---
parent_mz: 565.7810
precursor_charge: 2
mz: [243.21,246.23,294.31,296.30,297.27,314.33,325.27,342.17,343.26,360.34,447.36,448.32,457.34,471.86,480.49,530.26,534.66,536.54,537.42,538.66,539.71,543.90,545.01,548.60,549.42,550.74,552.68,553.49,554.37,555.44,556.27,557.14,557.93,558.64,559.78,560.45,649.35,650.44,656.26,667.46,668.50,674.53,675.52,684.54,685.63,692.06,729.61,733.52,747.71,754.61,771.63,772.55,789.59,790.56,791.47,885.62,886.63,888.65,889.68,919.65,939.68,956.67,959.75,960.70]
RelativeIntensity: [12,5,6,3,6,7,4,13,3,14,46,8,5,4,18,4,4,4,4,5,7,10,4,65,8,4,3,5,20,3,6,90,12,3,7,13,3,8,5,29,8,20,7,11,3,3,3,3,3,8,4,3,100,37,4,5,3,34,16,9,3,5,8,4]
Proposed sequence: GNAVDNLSNAR
Assignment confidence: 0.99
Modifications: none
Molecular formula: C44H75N17O18
Share of listed intensity explained: 72%
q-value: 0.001
Precursor neutral mass: 1129.547 Da
Residues the ladder does not order: G1-N2
Annotated peaks: {"b3": 243.21, "y2": 246.23, "a4": 314.33, "b4-17": 325.27, "b4": 342.17, "y3": 360.34, "y4": 447.36, "y4 iso1": 448.32, "b5": 457.34, "y9^2": 480.49, "b6-18": 553.49, "b6-17": 554.37, "b6-17 iso1": 555.44, "prec-18^2": 557.14, "y5": 560.45, "b7-17": 667.46, "b7-17 iso1": 668.50, "y6": 674.53, "y6 iso1": 675.52, "b7": 684.54, "b7 iso1": 685.63, "b8-17": 754.61, "y7": 789.59, "y7 iso1": 790.56, "b9": 885.62, "b9 iso1": 886.63, "y8": 888.65, "y8 iso1": 889.68, "b10-17": 939.68, "b10": 956.67, "y9": 959.75, "y9 iso1": 960.70}

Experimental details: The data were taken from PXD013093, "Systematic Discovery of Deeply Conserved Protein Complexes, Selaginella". Material from Selaginella moellendorffii was analysed. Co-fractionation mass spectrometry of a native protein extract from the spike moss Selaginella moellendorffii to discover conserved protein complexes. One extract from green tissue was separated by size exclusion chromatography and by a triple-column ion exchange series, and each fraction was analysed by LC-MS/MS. Experimental condition: run type: fraction series; material: green tissue; extract: native protein extract, size exclusion chromatography; fraction: SEC fraction 23. Peptides were produced with trypsin as the protease. The instrument used was Orbitrap Fusion Lumos. Expect fragment mass errors of up to 0.5 m/z.